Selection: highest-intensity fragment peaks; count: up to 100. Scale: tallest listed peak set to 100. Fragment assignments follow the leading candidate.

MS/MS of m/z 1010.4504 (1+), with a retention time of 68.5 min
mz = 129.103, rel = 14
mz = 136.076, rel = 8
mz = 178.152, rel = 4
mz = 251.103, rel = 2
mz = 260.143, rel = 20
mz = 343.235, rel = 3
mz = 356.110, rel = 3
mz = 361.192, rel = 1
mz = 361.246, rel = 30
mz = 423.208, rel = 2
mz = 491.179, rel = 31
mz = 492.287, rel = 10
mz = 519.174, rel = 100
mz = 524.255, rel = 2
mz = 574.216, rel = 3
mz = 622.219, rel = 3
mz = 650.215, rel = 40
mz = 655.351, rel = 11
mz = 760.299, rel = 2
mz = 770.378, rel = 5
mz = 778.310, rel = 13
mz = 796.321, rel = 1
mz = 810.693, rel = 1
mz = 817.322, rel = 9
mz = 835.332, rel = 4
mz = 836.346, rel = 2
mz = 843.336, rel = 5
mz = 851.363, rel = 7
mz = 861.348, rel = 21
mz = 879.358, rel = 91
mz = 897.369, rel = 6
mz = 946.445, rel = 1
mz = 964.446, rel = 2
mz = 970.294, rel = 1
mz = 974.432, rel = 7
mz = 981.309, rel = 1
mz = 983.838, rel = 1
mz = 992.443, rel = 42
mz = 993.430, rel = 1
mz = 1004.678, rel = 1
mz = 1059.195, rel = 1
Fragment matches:
361.25: y3 +KTI
492.29: y4 +M
655.35: y5 +Y
770.38: y6 +D
356.11: b3 +(-17.03)-QED
519.17: b4 +Y
650.22: b5 +M
778.31: b6 +K
879.36: b7 +T
343.24: y3-H2O
760.30: b6-H2O
861.35: b7-H2O
491.18: a4
622.22: a5
851.36: a7
992.44: prec-H2O
993.43: prec-NH3
260.14: int MK
361.19: int MKT
423.21: int YMK
524.26: int YMKT
136.08: imm. Y
Call: (-17.03)-QEDYMKTI - near certain, 99%
Mods: cyclisation to pyroglutamate on the N-terminus; Calculated mass: 1009.4426 Da; Bonds covered: 6 of 7; Taxon: Homo sapiens; Residues whose order the peaks leave open: Q1-E2

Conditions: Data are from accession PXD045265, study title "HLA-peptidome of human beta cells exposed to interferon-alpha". Derived from Homo sapiens. Recorded for this sample: strain: ECN90 beta-cell line; material: pancreatic beta cells; treatment: interferon-alpha; fraction: even HPLC fractions pool. The spectra come from peptides that were not subjected to protease digestion. Source instrument: Q Exactive HF.